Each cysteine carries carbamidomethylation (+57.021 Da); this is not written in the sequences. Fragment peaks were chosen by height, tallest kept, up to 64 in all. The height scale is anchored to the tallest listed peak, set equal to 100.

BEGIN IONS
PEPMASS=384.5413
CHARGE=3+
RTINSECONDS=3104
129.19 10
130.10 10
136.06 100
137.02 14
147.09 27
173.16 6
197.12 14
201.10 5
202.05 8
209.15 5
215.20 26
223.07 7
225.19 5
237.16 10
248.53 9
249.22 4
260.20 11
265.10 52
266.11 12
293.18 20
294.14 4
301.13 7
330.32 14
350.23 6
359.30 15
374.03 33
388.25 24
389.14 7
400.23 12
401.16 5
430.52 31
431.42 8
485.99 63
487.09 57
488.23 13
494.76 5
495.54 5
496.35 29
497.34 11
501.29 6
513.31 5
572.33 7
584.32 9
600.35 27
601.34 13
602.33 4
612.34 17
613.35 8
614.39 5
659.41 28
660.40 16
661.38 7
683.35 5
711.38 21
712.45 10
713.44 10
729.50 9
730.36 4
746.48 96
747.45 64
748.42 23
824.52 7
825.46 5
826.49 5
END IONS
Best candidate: YELSYHVIK
Probability correct: 99%
Chemical formula: C55H82N12O15; Calculated mass: 1150.6023 Da; Precursor error: -0.2 ppm; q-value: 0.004; Taxon: Homo sapiens; Peptide ends: one end was not made by the enzyme; Order not shown by the fragments: Y1-E2
Assignments: {"y1-H2O": 129.19, "imm(Y)": 136.06, "y1": 147.09, "y2": 260.20, "a2": 265.10, "b2": 293.18, "y5 2+ or y8 3+": 330.32, "y3": 359.30, "y6 2+": 374.03, "b3-H2O or b6-H2O 2+": 388.25, "y7 2+": 430.52, "y8-H2O 2+": 485.99, "y4": 496.35, "y4 M+1": 497.34, "y5": 659.41, "y6": 746.48}

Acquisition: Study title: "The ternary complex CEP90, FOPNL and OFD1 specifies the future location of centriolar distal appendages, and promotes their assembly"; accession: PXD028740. The material is from Homo sapiens. The sample: strain: HEK293 Flp-In T-REx; material: centrosome-nucleus complexes; extract: streptavidin pull-down (BioID). Proteolysis was carried out with trypsin. The measurements used Orbitrap Fusion as the mass spectrometer and CID for fragmentation. Fragments were measured at unit resolution, so match them within 0.5 m/z.